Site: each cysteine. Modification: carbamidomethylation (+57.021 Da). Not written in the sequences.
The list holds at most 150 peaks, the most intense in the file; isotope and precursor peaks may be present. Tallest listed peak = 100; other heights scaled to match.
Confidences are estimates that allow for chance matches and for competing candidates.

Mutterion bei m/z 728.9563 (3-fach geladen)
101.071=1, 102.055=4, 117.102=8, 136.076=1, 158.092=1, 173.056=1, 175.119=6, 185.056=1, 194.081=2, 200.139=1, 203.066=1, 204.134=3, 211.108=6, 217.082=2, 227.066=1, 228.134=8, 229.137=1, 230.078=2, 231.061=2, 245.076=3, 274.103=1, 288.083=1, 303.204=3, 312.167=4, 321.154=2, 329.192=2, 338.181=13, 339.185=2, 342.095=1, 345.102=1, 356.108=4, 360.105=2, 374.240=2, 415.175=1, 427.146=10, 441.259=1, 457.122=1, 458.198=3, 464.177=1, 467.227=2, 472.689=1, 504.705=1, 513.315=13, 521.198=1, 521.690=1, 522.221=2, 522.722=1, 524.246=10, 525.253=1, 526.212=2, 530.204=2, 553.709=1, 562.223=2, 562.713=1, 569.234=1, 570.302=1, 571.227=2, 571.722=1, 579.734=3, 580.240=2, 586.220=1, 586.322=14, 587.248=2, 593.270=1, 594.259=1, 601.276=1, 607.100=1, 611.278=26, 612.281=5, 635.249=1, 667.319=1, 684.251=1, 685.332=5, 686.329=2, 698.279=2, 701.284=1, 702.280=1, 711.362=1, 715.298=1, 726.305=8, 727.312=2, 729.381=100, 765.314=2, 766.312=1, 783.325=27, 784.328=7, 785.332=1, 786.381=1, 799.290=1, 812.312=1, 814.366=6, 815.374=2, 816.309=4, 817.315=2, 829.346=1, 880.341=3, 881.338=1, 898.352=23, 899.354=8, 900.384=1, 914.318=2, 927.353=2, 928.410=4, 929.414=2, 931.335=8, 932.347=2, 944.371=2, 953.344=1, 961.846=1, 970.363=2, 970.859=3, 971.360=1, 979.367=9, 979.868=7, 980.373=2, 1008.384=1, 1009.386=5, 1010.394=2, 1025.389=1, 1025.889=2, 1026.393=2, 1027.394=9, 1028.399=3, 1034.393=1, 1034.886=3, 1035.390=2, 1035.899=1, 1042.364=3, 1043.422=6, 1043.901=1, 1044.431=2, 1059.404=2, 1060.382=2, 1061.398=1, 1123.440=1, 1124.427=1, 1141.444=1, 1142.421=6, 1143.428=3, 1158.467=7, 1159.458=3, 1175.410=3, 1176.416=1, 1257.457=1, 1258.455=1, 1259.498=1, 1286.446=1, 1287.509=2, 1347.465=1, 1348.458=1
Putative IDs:
- VQGREDENDDEDGDSGEYR - 0.99
PTMs: none | Formula: C84H125N27O42 | Calculated monoisotopic mass: 2183.8475 Da | Error: -0.2 ppm | From protein: Histidine-rich calcium-binding protein (Hrc, Q9WVE4) | Organism: Mus musculus | Order taken from the database: V1-Q2, G3-R4
Interpreted peaks:
- Q immonium, 101.071
- E immonium, 102.055
- Y immonium, 136.076
- y1-NH3, 158.092
- internal-DG, 173.056
- y1, 175.119
- internal-DS-H2O, 185.056
- a2, 200.139
- internal-DS, 203.066
- b2-NH3, 211.108
- internal-ED-CO, 217.082
- internal-ED-H2O, 227.066
- b2, 228.134
- b2 isotope, 229.137
- internal-ND, 230.078
- internal-DD, 231.061
- internal-ED, 245.076
- internal-SGE, 274.103
- internal-DGD, 288.083
- y2-NH3, 321.154
- y2, 338.181
- y2 isotope, 339.185
- internal-DDE-H2O, 342.095
- internal-NDD, 345.102
- internal-DDE, 360.105
- b4, 441.259
- internal-GRED, 458.198
- y3, 467.227
- b9^2+, 522.221
- b9^2+ isotope, 522.722
- y4, 524.246
- y4 isotope, 525.253
- y10-H2O^2+, 562.713
- b5, 570.302
- b10-NH3^2+, 571.227
- b10^2+, 579.734
- b10^2+ isotope, 580.240
- y5-H2O, 593.270
- y5-NH3, 594.259
- y5, 611.278
- y5 isotope, 612.281
- b11-H2O^2+, 635.249
- b6-H2O, 667.319
- b6, 685.332
- y6, 726.305
- y6 isotope, 727.312
- y7-H2O, 765.314
- y7-H2O isotope, 766.312
- y7, 783.325
- y7 isotope, 784.328
- y7 2nd isotope, 785.332
- b7, 814.366
- b7 isotope, 815.374
- y8-H2O, 880.341
- y8-H2O isotope, 881.338
- y8, 898.352
- y8 isotope, 899.354
- b8, 928.410
- b8 isotope, 929.414
- y17-H2O^2+, 970.363
- y17-NH3^2+, 970.859
- y17-NH3^2+ isotope, 971.360
- y17^2+, 979.367
- y17^2+ isotope, 979.868
- y17^2+ 2nd isotope, 980.373
- y9-H2O, 1009.386
- y9-H2O isotope, 1010.394
- y9, 1027.394
- y9 isotope, 1028.399
- y18-H2O^2+, 1034.393
- y18-NH3^2+, 1034.886
- y18-NH3^2+ isotope, 1035.390
- y18-NH3^2+ 2nd isotope, 1035.899
- b10-NH3, 1141.444
- y10, 1142.421
- y10 isotope, 1143.428
- b10, 1158.467
- y11, 1257.457
- y11 isotope, 1258.455
- b11, 1287.509

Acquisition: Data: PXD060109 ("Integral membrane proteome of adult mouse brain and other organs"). The analysed material came from Mus musculus. Sample conditions: genotype: wild type; material: heart; extract: integral membrane fraction (carbonate-extracted); time: adult. Proteins were subjected to digestion with trypsin.